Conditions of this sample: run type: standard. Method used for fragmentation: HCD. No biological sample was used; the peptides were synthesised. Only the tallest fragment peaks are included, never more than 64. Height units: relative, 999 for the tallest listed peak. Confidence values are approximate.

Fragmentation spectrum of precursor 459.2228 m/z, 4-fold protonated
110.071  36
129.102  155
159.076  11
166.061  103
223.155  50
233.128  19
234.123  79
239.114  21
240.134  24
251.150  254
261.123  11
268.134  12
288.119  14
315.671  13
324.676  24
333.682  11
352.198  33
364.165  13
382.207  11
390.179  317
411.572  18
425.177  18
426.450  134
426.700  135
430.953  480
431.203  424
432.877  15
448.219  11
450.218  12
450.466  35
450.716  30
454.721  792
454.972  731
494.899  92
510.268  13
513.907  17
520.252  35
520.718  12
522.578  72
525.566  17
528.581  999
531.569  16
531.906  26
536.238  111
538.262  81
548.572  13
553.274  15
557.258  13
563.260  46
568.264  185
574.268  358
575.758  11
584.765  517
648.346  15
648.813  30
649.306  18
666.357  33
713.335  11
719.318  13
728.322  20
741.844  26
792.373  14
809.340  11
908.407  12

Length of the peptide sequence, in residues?
A total of 15 residues.

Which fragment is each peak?
H immonium 110.071
y1-H2O 129.102
int. TG 159.076
a2 223.155
int. PY-CO 233.128
int. HT 239.114
b2 251.150
int. PY 261.123
int. TGE 288.119
b6-H2O++ 324.676
b6++ 333.682
b3 352.198
y3 364.165
b7++ 382.207
y9+++ 390.179
int. HTGE 425.177
y14++++ 430.953
y14++++ isotope 431.203
y10+++ 432.877
precursor-H2O++++ 454.721
precursor-NH3++++ 454.972
y12+++ 494.899
a5 510.268
b5-H2O 520.252
y13+++ 528.581
y8++ 536.238
b5 538.262
b14+++ 563.260
y14+++ 574.268
y9-H2O++ 575.758
y9++ 584.765
b6-H2O 648.346
y10++ 648.813
y5 649.306
b6 666.357
y11++ 713.335
y12++ 741.844
y13++ 792.373
y6 809.340
y7 908.407

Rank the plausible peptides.
- IHTGEKPYVC[Carbamidomethyl]REC[Carbamidomethyl]GK, firm, 99%